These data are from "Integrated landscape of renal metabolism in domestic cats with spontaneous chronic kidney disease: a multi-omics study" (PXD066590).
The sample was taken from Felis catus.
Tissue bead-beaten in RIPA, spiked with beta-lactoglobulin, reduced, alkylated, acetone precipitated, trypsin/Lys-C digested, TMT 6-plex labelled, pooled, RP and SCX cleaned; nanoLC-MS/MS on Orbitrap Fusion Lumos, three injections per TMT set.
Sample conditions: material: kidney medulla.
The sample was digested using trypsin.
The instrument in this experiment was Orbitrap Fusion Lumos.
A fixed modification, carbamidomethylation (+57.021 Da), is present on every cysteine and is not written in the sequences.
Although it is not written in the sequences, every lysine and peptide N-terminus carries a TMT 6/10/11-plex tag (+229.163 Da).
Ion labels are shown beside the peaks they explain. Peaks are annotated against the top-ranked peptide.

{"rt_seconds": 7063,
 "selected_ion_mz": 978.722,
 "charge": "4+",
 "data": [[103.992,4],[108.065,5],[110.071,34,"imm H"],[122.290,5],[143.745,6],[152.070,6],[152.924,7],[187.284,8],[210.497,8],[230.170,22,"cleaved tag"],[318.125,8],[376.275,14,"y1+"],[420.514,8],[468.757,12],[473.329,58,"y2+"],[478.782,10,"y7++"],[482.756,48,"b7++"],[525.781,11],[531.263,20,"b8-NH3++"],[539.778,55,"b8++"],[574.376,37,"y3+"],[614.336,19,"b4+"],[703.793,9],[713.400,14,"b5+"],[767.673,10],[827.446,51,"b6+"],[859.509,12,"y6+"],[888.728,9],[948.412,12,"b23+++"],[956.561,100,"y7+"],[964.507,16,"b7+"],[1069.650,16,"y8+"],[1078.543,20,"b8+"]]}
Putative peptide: SPAEVNHNPCLENNGGCTHFCFALPGLDTPK [fairly confident, 90%]
Mods: only the fixed ones
Calculated mass: 3910.8595 Da
Share of listed intensity explained: 83%
Bond coverage: 11 of 30
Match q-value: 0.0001
Observed mass: 3910.859 Da
Residues the ladder does not order: S1-E4, P9-A23, G26-D28